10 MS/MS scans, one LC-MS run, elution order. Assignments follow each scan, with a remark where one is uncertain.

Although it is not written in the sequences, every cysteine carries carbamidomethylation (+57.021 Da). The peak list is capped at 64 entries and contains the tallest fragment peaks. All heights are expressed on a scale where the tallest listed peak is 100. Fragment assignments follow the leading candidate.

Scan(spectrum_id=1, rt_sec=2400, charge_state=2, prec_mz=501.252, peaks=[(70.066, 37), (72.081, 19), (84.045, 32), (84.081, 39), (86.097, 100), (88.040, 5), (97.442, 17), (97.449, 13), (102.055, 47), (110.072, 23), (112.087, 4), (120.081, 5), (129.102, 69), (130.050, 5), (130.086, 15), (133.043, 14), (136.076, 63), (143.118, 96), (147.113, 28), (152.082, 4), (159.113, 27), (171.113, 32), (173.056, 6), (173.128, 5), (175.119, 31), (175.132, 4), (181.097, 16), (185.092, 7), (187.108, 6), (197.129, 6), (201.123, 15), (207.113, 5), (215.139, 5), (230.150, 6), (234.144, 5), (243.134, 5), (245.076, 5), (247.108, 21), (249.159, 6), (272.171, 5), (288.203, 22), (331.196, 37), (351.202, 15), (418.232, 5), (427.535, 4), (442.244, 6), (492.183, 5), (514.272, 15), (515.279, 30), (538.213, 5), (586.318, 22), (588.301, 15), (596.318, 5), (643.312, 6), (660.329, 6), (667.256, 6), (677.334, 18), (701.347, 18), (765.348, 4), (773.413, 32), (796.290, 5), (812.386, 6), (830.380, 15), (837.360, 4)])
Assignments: 147.113: y1, 234.144: y2, 331.196: y3, 418.232: y4, 515.279: y5, 586.318: y6, 701.347: y7, 830.380: y8, 171.113: b2, 129.102: y1-H2O, 130.086: y1-NH3, 812.386: y8-H2O, 143.118: a2, 70.066: Imm-P, 84.045: Imm-E-H2O, 84.081: Imm-K-NH3, 86.097: Imm-L/I, 88.040: Imm-D, 102.055: Imm-E
Rank 1: GLEDAPSPSK isolated at M+1 [0.99]
Modified residues: none | Formula: C42H69N11O17 | Theoretical neutral mass: 999.4873 Da | Measured neutral mass: 1000.489 Da (M+1 peak)

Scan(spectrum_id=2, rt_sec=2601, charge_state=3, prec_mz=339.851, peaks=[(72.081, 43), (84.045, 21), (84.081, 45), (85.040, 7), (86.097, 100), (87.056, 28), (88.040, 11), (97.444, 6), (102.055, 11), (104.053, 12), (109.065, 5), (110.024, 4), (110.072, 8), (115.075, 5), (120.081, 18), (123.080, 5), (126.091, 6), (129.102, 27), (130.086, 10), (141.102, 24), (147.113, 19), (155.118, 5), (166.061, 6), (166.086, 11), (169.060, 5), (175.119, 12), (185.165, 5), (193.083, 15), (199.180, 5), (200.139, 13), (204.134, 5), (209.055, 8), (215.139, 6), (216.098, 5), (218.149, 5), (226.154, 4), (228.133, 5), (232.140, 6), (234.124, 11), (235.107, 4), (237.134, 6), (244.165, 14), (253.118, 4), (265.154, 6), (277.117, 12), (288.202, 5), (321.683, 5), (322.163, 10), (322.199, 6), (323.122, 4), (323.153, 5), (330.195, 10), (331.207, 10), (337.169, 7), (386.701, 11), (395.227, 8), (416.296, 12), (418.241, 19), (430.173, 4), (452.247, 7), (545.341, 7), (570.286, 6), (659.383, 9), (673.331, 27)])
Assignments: 175.119: y1, 288.202: y2, 416.296: y3, 545.341: y4, 659.383: y5, 330.195: y5++, 200.139: y3-NH3++, 321.683: y5-NH3++, 102.055: a1, 72.081: Imm-V, 84.045: Imm-E-H2O, 84.081: Imm-K-NH3, 86.097: Imm-L/I, 87.056: Imm-N
Rank 1: EEVNEKLR isolated at M+1 [0.75]
Measured neutral mass: 1016.531 Da (M+1 peak)

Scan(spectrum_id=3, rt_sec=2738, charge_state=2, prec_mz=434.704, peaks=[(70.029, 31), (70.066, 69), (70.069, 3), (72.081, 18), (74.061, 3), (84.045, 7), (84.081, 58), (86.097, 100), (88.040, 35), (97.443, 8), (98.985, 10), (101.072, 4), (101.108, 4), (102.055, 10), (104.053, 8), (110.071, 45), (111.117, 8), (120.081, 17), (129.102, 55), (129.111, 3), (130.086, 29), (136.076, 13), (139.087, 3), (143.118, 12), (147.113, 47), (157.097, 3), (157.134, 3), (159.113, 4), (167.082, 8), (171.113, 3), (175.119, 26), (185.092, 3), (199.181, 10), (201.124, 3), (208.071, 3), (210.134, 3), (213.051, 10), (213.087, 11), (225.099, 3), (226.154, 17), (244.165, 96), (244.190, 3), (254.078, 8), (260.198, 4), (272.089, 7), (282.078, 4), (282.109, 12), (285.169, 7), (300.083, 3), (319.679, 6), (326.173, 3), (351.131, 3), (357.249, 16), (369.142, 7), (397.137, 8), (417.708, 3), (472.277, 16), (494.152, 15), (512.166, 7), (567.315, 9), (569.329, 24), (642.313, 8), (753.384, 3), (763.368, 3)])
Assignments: 147.113: y1, 244.165: y2, 357.249: y3, 472.277: y4, 569.329: y5, 285.169: y5++, 753.384: y7, 213.051: b2, 300.083: b3, 397.137: b4, 512.166: b5, 129.102: y1-H2O, 130.086: y1-NH3, 226.154: y2-H2O, 319.679: y6-H2O++, 494.152: b5-H2O, 88.040: a1, 272.089: a3, 369.142: a4, 157.097: internal SP-CO, 167.082: internal SP-H2O, 185.092: internal SP, 213.087: internal PD, 282.109: internal D[Dehydrated]SP, 326.173: internal PDL, 70.066: Imm-P, 84.081: Imm-K-NH3, 86.097: Imm-L/I, 101.108: Imm-K
Rank 1: DD[Dehydrated]SPDLPK [0.40] / D[Dehydrated]DSPDLPK [0.25] / DDS[Dehydrated]PDLPK [0.20]
Too few site-determining ions to place the modification firmly.
Measured neutral mass: 867.393 Da

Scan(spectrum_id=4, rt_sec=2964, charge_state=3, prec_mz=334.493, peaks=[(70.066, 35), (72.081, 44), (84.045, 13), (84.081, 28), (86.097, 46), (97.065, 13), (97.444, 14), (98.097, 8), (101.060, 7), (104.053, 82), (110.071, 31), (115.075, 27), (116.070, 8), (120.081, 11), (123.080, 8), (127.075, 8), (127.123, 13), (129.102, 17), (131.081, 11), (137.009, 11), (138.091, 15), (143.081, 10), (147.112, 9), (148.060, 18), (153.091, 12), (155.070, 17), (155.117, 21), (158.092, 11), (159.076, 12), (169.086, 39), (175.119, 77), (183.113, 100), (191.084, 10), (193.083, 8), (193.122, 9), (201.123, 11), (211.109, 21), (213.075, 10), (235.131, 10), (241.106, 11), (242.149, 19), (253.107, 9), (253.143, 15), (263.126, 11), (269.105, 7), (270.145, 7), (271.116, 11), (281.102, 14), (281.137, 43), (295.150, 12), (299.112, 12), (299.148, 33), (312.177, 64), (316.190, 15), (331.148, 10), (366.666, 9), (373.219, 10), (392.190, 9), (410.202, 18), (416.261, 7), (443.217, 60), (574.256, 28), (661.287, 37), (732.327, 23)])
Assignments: 175.119: y1, 312.177: y2, 443.217: y3, 574.256: y4, 661.287: y5, 331.148: y5++, 732.327: y6, 366.666: y6++, 270.145: b3, 158.092: y1-NH3, 295.150: y2-NH3, 410.202: b5-H2O, 143.081: a2, 242.149: a3, 131.081: internal AS-CO, 155.117: internal T[Dehydrated]V-CO, 159.076: internal AS, 183.113: internal T[Dehydrated]V, 269.105: internal MH, 72.081: Imm-V, 104.053: Imm-M, 110.071: Imm-H
Rank 1: ST[Dehydrated]VASMMHR [0.65] / S[Dehydrated]TVASMMHR [0.25]
Too few site-determining ions to place the modification firmly.
Measured neutral mass: 1000.457 Da

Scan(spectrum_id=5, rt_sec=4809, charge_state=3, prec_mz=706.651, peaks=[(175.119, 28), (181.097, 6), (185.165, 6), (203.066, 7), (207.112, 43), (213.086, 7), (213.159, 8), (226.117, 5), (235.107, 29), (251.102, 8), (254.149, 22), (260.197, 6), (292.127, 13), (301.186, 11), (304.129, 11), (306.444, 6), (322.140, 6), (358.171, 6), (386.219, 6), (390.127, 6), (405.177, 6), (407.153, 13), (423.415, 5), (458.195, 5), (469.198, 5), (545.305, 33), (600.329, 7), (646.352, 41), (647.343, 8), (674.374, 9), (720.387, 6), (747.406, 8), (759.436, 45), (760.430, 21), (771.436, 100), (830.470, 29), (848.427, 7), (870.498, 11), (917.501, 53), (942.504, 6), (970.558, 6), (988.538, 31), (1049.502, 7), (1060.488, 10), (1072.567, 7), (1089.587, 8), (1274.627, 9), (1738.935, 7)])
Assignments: 175.119: y1, 674.374: y5, 771.436: y6, 386.219: y6++, 870.498: y7, 1072.567: y9, 1274.627: y11, 322.140: b3, 304.129: b3-H2O, 407.153: internal YQD
Rank 1: SAYQDYDSDSDVPEELKR isolated at M+1 [0.90]
Modified residues: none | Formula: C89H133N23O37 | Theoretical neutral mass: 2115.9233 Da | Measured neutral mass: 2116.931 Da (M+1 peak)

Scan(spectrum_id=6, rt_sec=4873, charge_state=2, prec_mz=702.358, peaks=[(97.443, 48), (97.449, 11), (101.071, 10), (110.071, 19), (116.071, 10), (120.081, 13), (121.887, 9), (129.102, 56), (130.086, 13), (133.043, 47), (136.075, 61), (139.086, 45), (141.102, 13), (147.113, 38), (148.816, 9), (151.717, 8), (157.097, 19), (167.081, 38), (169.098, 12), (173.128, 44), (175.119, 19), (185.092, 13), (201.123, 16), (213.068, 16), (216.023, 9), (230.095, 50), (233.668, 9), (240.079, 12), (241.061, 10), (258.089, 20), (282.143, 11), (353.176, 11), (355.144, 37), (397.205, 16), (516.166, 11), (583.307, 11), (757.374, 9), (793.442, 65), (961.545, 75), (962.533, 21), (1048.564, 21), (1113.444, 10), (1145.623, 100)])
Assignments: 147.113: y1, 397.205: y3, 583.307: y5, 793.442: y7, 961.545: y9, 1048.564: y10, 1145.623: y11, 258.089: b2, 355.144: b3, 129.102: y1-H2O, 130.086: y1-NH3, 240.079: b2-H2O, 133.043: a1, 230.095: a2, 141.102: internal PA-CO, 157.097: internal PS-CO, 167.081: internal PS-H2O, 169.098: internal PA, 173.128: internal LS-CO, 185.092: internal PS, 201.123: internal LS, 282.143: internal PPS, 136.075: Imm-Y
Rank 1: CPPSPAPLSVSYK isolated at M+1 [0.99]
Modified residues: only the fixed ones | Formula: C63H99N15O19S | Theoretical neutral mass: 1401.6962 Da | Measured neutral mass: 1402.701 Da (M+1 peak)

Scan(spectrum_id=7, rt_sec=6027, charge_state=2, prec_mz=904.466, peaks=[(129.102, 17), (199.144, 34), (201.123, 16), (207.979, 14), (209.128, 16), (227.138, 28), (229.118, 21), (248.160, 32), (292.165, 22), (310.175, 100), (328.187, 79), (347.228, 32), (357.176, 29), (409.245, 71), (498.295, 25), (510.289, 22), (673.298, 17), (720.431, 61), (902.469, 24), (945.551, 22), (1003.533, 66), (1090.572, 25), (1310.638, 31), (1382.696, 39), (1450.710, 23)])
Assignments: 248.160: y2, 347.228: y3, 510.289: y4, 720.431: y6, 1310.638: y11, 227.138: b2, 328.187: b3, 498.295: b5, 129.102: y1-H2O, 209.128: b2-H2O, 310.175: b3-H2O, 409.245: b4-H2O, 199.144: a2, 201.123: internal TV
Rank 1: [Acetyl]-AITVASQTNCPLYVTK [0.40]
Measured neutral mass: 1806.917 Da

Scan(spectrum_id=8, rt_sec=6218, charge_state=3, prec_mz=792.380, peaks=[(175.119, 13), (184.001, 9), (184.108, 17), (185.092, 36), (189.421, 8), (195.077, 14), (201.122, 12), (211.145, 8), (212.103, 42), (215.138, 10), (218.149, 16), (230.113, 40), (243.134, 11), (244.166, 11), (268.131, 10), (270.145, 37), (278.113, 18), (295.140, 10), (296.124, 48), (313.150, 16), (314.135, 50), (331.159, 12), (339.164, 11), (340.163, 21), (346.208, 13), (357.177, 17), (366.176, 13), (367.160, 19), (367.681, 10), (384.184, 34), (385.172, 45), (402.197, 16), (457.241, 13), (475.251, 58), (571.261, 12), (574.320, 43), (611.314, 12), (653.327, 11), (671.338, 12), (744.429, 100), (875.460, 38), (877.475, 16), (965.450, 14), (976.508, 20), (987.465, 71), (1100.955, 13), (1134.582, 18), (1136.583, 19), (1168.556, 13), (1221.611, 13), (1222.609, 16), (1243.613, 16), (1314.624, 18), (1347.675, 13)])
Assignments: no assignments
Rank 1: no confident match
Measured neutral mass: 2374.118 Da

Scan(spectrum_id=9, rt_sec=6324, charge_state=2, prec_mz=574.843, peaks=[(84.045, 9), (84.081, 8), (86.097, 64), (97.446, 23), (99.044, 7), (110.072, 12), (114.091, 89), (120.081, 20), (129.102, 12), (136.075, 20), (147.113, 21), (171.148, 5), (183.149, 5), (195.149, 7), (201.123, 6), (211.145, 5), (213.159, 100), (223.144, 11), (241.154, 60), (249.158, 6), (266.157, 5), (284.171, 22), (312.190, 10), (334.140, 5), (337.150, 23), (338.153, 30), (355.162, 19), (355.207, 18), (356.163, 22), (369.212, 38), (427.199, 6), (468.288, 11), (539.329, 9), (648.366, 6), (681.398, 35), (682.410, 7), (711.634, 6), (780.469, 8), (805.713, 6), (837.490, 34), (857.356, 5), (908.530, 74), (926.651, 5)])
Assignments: 147.113: y1, 284.171: y2, 355.207: y3, 780.469: y8, 837.490: y9, 908.530: y10, 241.154: b2, 312.190: b3, 369.212: b4, 681.398: b8, 129.102: y1-H2O, 223.144: b2-H2O, 114.091: a1, 213.159: a2, 84.081: Imm-K-NH3, 86.097: Imm-L/I, 110.072: Imm-H
Rank 1: [Acetyl]-VVAGVAAALAHK [0.85]
Modified residues: acetylation on the N-terminus | Formula: C52H89N15O14 | Theoretical neutral mass: 1147.6713 Da | Measured neutral mass: 1147.671 Da

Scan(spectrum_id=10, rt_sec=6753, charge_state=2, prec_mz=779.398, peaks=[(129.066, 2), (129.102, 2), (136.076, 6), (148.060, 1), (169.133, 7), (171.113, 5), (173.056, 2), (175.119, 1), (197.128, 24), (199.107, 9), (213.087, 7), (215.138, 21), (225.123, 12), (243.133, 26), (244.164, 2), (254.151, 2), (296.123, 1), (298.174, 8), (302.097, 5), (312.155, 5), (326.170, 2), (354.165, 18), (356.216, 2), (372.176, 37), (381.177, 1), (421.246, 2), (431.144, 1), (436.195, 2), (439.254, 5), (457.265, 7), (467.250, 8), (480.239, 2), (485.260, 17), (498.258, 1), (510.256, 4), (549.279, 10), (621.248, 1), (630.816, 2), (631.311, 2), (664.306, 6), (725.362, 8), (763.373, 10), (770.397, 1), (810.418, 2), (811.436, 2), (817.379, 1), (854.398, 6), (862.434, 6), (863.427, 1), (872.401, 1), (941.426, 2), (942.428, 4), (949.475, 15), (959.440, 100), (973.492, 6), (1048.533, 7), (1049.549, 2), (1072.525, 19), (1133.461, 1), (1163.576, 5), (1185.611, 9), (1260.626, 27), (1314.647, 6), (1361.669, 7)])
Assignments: 175.119: y1, 436.195: y3, 549.279: y4, 664.306: y5, 763.373: y6, 862.434: y7, 949.475: y8, 1048.533: y9, 1163.576: y10, 1260.626: y11, 630.816: y11++, 1361.669: y12, 197.128: b2, 298.174: b3, 510.256: b5, 169.133: a2, 770.397: precursor-H2O++, 312.155: internal PN[Deamidated]V, 498.258: internal PN[Deamidated]VSV
Rank 1: VPTPN[Deamidated]VSVVDLTCR [0.99]
Modified residues: deamidation on N5 | Formula: C66H112N18O23S | Theoretical neutral mass: 1556.7868 Da | Measured neutral mass: 1556.781 Da

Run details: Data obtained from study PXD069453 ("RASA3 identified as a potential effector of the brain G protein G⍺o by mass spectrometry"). Sample origin: Mus musculus. The sample: material: whole brain lysate immunoprecipitate; treatment: control IgG IP; extract: gel plug in-gel tryptic digest. Enzyme: trypsin. The mass spectrometer used was Q Exactive Plus, with HCD as the fragmentation method.